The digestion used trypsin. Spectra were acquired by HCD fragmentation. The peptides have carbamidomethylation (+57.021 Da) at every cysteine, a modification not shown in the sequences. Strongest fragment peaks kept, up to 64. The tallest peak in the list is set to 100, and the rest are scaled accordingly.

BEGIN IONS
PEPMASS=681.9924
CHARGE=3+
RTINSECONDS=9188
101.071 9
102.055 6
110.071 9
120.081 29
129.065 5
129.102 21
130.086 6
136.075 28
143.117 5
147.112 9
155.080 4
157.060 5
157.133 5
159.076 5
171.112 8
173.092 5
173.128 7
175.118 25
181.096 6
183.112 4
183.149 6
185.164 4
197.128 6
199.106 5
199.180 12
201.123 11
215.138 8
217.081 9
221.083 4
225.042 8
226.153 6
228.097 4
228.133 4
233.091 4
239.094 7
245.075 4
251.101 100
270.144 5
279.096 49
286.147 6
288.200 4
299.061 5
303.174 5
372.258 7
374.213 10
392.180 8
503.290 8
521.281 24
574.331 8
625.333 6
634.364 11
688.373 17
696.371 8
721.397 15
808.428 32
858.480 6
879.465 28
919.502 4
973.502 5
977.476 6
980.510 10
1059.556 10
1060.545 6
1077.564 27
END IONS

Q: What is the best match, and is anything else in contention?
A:
* DYLSSATDNPTASSLFAQR [0.99]

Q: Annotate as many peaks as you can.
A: {"251.101": "a2+", "279.096": "b2+", "808.428": "y7+", "120.081": "imm(F)", "136.075": "imm(Y)", "879.465": "y8+", "1077.564": "y10+", "175.118": "y1+", "521.281": "y4+", "721.397": "y6+", "634.364": "y5+", "201.123": "internal LS", "1059.556": "y10-H2O+", "980.510": "y9+", "374.213": "y3+", "217.081": "internal TD", "101.071": "imm(Q)", "392.180": "b3+", "171.112": "internal PT-CO", "173.128": "internal LS-CO", "1060.545": "y10-NH3+", "181.096": "internal PT-H2O", "286.147": "y2-NH3+", "270.144": "internal PTA", "199.106": "internal PT", "173.092": "internal AT", "303.174": "y2+", "159.076": "internal SA", "155.080": "internal AT-H2O", "183.112": "internal LS-H2O"}

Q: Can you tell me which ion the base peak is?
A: You are looking at a2+ at m/z 251.101, which corresponds to the first 2 residues (DY), charge 1+, minus CO.

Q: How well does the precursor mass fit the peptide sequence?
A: Calculated m/z 681.9921 implies an error of +0.4 ppm.

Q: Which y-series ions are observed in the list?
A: y1, y2, y3, y4, y5, y6, y7, y8, y9 and y10.